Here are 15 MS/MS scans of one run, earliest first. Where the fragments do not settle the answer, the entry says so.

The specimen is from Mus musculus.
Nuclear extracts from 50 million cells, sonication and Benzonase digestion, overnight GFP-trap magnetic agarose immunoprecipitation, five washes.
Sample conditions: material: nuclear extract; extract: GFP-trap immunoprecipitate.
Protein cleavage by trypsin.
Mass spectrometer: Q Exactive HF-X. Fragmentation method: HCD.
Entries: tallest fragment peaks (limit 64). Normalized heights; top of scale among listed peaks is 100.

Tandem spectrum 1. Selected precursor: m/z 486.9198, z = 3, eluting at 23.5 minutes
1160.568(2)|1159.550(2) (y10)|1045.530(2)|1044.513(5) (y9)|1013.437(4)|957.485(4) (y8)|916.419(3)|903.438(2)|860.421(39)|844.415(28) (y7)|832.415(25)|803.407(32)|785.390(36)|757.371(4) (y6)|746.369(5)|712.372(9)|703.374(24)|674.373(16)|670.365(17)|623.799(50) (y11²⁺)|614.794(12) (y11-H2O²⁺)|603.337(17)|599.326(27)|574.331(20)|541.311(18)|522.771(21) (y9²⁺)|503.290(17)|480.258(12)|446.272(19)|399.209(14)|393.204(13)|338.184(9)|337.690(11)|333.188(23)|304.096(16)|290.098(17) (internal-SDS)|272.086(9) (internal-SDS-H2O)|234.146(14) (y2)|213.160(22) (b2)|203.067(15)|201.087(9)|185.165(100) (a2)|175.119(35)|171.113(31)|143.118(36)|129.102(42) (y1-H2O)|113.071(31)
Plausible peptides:
1. LVSDSLSEHEKSK (near certain, 99%)
Likely interfering peptide: GMDASLSHR (2+), giving y1 175.119, b3 304.096, y3 399.209, y5 599.326, y6 670.365, y7 785.390

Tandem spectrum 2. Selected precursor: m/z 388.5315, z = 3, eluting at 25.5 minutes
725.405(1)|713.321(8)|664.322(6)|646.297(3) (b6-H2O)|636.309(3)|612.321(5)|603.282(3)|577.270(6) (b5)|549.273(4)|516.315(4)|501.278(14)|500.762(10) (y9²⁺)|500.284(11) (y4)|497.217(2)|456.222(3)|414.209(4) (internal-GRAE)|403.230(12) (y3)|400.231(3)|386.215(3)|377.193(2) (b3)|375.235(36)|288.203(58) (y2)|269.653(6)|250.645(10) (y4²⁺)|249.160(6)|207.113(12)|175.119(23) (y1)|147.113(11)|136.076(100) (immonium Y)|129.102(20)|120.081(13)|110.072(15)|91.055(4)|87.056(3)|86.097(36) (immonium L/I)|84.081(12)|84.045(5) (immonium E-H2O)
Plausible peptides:
1. YGRAESPDLR (near certain, 99%)

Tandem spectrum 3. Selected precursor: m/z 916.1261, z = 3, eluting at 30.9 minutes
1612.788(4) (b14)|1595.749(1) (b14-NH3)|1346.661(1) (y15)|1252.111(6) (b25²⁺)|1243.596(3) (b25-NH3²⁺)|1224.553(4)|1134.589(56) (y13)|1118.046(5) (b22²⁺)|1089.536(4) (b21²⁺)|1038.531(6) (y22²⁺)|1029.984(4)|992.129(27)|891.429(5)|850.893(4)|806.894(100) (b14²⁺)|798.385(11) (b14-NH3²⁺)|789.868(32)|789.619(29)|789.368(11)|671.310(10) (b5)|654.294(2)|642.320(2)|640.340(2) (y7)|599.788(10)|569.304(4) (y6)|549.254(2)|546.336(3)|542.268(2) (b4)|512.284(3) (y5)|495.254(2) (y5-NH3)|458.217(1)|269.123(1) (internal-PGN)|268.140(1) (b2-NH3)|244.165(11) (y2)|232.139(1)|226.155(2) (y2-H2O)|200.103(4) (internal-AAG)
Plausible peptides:
1. QRQEEPPPGPQRPDPPASAAAGPGNPK (very likely, 90%)

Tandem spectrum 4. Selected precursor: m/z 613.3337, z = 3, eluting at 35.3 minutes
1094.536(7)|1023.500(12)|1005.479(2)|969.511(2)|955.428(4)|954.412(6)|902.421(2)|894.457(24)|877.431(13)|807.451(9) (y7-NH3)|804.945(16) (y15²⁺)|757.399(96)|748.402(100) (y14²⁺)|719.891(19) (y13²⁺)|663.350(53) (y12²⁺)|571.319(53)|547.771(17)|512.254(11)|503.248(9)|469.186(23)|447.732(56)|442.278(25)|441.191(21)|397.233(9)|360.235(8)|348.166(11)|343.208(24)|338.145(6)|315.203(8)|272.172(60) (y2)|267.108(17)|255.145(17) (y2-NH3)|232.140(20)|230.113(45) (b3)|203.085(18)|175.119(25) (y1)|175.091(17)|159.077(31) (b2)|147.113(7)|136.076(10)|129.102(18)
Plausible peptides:
1. TGAIGLGTQSQPPTRTPR (very likely, 90%)

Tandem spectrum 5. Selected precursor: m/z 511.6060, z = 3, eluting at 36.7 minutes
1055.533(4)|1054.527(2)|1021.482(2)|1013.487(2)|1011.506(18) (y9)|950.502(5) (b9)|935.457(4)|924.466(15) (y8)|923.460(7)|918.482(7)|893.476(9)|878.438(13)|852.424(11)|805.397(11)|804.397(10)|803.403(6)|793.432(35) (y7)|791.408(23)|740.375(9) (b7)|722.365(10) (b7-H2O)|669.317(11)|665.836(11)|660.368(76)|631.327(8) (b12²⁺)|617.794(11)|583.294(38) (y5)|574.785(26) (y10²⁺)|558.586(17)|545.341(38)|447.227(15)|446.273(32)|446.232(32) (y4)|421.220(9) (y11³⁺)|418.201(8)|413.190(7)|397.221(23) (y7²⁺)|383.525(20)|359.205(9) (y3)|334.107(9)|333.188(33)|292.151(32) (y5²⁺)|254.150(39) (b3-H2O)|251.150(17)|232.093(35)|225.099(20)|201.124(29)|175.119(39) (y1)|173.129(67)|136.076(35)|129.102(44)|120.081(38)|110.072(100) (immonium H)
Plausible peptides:
1. ASLLHSMPLHSSPR (near certain, 99%)
Likely interfering peptide: SGSMDVISAR (2+), giving b3 232.093, y3 333.188, y4 446.273, y5 545.341, y6 660.368, y7 791.408, y8 878.438, y9 935.457

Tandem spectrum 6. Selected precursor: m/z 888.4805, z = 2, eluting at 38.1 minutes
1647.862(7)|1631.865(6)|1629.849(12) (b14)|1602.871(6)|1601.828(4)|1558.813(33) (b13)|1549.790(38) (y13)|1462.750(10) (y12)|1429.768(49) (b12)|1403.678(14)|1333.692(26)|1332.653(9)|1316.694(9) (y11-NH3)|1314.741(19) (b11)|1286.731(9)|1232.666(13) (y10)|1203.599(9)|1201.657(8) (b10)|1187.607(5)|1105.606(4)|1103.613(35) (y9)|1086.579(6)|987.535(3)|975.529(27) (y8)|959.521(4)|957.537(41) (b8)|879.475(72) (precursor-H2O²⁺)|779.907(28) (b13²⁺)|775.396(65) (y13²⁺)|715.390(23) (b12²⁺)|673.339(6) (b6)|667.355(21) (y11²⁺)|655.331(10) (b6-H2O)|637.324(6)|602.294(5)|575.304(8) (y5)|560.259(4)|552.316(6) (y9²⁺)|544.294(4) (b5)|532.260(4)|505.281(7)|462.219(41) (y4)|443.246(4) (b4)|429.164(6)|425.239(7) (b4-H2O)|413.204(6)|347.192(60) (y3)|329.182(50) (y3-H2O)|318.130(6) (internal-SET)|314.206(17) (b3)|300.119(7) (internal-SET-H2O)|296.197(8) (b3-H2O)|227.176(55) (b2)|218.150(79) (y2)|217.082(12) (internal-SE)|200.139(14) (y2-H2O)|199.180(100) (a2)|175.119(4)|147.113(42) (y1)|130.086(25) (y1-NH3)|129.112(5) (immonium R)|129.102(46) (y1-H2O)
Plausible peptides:
1. LLSETEKRPFIDEAK (near certain, 99%)

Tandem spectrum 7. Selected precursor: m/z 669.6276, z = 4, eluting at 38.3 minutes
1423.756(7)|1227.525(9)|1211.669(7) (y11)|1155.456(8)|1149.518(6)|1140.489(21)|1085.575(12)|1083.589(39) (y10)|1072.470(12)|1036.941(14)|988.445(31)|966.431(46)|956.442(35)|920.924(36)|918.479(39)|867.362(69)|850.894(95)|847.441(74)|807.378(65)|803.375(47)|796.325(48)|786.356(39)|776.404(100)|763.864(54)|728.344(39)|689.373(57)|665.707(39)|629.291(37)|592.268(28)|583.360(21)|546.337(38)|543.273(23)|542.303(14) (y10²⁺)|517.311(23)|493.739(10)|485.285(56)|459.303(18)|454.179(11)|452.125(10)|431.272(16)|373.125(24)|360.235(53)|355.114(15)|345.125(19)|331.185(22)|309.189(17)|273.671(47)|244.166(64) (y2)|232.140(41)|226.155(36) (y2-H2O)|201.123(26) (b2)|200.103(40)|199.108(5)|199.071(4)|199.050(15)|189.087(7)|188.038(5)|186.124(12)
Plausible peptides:
1. VTNVNKQPKPTASVKPVQMEALAPK (toss-up, 60%)
2. anything else (toss-up, 40%)

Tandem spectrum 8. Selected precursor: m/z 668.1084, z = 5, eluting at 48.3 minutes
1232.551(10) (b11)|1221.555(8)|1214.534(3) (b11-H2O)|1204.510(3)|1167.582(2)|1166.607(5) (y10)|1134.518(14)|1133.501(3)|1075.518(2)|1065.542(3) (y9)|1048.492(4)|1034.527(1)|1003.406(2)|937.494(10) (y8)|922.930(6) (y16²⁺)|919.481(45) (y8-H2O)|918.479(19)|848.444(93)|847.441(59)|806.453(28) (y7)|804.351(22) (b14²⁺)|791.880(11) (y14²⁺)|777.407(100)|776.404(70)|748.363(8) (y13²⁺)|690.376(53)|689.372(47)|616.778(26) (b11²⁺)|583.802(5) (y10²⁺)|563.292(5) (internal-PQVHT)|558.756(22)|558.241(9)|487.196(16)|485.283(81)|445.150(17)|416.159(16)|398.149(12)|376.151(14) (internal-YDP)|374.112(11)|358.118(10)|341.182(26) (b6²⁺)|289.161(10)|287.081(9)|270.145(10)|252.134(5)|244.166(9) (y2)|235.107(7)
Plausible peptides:
1. KTHAKDGESYDPYDFSEAETQMPQVHTPK (very likely, 90%)

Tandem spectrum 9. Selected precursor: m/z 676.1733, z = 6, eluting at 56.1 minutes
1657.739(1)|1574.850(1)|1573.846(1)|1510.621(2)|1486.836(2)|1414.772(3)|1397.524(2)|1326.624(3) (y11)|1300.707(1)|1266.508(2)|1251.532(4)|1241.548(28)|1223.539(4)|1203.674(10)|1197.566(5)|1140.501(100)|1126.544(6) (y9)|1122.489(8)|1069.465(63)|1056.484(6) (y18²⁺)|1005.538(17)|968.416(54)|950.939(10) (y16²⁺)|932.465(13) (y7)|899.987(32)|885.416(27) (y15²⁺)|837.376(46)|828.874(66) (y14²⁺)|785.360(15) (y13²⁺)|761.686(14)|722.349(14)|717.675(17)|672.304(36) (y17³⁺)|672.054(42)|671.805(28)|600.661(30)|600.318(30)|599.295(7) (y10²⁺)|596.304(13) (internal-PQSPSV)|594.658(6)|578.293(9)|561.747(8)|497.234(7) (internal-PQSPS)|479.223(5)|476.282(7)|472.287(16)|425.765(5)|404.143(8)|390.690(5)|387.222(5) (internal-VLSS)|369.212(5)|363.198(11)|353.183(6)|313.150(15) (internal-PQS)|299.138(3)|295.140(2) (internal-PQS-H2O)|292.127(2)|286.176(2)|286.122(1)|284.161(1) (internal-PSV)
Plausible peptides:
1. AAPQSPSVPKKPGPPVLSSDPNMLSNEEAGHHFEQMLK (very likely, 90%)

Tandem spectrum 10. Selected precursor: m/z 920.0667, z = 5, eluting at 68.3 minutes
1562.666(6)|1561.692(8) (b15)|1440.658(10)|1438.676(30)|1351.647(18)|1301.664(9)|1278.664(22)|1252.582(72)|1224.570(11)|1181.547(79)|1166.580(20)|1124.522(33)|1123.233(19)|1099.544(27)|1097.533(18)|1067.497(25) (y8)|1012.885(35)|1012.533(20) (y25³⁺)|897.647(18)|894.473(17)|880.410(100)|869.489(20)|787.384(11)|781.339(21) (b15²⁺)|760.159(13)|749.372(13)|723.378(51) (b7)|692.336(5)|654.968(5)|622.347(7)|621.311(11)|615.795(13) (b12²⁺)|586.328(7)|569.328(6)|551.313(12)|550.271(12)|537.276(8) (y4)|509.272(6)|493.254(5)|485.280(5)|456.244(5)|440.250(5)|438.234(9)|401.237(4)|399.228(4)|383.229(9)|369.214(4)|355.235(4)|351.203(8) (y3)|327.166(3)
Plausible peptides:
1. IPPRGSDGPSHESEDFPRPLVTLPGRQPQQRPWWTGWFGK (toss-up, 60%)
2. anything else (toss-up, 40%)

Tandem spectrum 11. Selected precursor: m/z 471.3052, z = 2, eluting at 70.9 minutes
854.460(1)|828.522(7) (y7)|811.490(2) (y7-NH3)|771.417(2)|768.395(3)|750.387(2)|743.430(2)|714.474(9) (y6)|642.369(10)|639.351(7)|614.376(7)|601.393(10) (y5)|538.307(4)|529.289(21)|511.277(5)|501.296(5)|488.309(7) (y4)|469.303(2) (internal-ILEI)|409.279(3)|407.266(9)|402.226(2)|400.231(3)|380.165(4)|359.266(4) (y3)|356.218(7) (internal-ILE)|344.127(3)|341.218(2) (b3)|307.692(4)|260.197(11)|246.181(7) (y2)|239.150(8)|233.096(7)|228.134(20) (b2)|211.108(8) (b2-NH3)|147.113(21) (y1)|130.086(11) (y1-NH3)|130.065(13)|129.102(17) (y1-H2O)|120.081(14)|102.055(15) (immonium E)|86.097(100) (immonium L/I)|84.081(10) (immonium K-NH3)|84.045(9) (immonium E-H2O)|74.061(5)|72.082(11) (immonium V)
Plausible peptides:
1. LNILEIVK (near certain, 99%)
Likely interfering peptide: VRWSLETMFLK (3+), giving y2 260.197, y3 407.266, b4 529.289, y4 538.307, y5 639.351, b5 642.369, y6 768.395, b6 771.417

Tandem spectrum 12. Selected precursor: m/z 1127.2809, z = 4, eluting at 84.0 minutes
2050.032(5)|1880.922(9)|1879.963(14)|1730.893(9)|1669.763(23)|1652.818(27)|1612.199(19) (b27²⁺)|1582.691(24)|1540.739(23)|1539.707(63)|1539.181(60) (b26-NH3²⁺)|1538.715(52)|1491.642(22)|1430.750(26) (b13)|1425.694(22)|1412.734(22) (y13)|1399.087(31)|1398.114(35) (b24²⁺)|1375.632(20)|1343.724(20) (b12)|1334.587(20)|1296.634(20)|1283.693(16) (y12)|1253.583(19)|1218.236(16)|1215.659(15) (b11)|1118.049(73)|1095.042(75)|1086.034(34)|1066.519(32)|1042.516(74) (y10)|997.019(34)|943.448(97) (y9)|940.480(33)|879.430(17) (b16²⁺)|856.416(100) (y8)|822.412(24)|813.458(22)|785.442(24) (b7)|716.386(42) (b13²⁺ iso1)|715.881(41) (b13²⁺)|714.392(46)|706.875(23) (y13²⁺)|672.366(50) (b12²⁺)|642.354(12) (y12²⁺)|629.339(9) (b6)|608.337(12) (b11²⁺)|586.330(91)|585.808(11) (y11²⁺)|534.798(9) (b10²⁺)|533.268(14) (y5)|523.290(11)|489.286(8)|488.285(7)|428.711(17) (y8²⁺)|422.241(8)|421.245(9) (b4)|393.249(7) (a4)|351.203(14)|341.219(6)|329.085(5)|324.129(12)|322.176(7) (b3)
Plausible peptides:
1. (-17.03)-QLPVAHRPSVFQSPDDDEEEDYEQWLEIKVSPPEGAETR (very likely, 90%)

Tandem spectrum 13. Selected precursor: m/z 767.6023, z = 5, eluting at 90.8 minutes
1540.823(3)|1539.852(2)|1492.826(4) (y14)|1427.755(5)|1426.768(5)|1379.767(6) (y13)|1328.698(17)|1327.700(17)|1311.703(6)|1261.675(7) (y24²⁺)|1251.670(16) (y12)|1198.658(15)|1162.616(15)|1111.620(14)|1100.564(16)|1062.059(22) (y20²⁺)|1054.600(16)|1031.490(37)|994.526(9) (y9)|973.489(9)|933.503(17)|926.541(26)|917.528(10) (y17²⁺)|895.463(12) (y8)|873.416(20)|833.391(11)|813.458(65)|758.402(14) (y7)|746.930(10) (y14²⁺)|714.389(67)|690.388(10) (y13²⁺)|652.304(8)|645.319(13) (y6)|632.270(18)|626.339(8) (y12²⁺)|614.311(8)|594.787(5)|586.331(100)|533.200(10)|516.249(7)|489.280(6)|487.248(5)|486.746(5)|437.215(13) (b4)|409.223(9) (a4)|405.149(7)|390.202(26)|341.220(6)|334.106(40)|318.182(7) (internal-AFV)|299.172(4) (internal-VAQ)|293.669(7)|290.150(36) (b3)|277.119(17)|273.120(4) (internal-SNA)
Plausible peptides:
1. AFAFVTFADDKVAQSLCGEDLIIKGISVHISNAEPK (very likely, 90%)

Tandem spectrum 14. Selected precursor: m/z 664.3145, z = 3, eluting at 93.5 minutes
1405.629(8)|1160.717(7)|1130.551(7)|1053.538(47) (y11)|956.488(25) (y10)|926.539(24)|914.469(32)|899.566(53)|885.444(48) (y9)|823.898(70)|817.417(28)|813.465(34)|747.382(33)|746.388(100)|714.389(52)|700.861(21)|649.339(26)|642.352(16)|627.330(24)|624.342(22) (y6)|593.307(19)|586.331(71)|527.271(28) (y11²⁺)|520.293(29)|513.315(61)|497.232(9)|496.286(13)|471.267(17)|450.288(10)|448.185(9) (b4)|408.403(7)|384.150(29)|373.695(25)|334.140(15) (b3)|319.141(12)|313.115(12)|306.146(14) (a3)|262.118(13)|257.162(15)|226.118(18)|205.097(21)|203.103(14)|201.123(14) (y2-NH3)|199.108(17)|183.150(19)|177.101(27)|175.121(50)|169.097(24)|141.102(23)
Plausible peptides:
1. (+42.01)-SGFNFGGTGAPAGGFTFGTAK (very likely, 90%)

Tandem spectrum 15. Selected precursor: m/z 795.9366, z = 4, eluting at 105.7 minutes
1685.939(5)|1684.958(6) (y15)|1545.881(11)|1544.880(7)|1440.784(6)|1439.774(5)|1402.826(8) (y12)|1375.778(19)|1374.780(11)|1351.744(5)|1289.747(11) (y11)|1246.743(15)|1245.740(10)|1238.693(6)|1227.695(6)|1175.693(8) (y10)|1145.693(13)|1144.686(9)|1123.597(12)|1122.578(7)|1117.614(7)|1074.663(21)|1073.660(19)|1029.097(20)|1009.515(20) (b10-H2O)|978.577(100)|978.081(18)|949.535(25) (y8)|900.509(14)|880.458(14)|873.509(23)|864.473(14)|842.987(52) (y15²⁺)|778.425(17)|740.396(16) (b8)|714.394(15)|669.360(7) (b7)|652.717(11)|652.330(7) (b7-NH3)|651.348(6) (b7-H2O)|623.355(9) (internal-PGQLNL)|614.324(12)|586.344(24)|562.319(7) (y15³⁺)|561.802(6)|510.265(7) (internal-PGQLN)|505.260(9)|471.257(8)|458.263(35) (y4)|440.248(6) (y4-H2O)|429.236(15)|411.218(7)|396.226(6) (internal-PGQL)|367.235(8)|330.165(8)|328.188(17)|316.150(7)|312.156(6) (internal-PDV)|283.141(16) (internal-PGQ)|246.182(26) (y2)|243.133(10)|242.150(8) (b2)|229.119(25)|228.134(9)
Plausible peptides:
1. QLGLEGAAWTLLENPGQLNLLSYIKPDVK (very likely, 90%)